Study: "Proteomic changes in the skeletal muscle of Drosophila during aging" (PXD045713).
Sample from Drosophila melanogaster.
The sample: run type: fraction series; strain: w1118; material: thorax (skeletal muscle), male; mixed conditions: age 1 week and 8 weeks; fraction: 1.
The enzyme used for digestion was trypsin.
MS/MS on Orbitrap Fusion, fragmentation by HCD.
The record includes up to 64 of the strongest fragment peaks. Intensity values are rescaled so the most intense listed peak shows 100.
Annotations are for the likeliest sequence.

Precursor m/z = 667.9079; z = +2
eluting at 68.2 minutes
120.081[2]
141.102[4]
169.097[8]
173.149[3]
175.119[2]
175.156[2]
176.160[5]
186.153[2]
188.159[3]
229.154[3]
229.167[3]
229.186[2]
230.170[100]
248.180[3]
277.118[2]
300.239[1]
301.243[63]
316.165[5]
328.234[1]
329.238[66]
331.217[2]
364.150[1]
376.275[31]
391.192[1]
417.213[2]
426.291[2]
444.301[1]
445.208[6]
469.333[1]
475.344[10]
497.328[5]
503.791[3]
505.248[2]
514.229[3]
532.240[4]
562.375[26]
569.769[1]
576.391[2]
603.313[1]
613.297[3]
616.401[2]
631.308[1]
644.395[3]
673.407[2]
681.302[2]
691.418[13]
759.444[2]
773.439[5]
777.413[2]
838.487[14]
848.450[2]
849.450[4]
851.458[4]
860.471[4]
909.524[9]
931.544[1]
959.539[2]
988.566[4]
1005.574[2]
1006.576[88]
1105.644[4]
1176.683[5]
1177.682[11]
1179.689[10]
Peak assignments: [(376.275, "y1 +K(+229.16)"), (475.344, "y2 +V"), (562.375, "y3 +S"), (691.418, "y4 +E"), (838.487, "y5 +F"), (909.524, "y6 +A"), (1006.576, "y7 +P"), (503.791, "y7++"), (329.238, "b1 +(+229.16)-V"), (426.291, "b2 +P"), (497.328, "b3 +A"), (644.395, "b4 +F"), (773.439, "b5 +E"), (860.471, "b6 +S"), (959.539, "b7 +V"), (673.407, "y4-H2O"), (988.566, "y7-H2O"), (301.243, "a1"), (469.333, "a3"), (616.401, "a4"), (931.544, "a7"), (141.102, "PA-CO internal"), (169.097, "PA internal"), (277.118, "FE internal"), (316.165, "PAF internal"), (364.150, "FES internal"), (445.208, "PAFE internal"), (532.240, "PAFES internal"), (631.308, "PAFESV internal"), (120.081, "immonium F"), (230.170, "cleaved tag")]
Possible sequences: {"(+229.16)-VPAFESVK(+229.16)": 0.99}
Chemical formula: C57[13C]8H105N11[15N]2O16
Intensity explained: 83%
Neutral mass: 1333.801 Da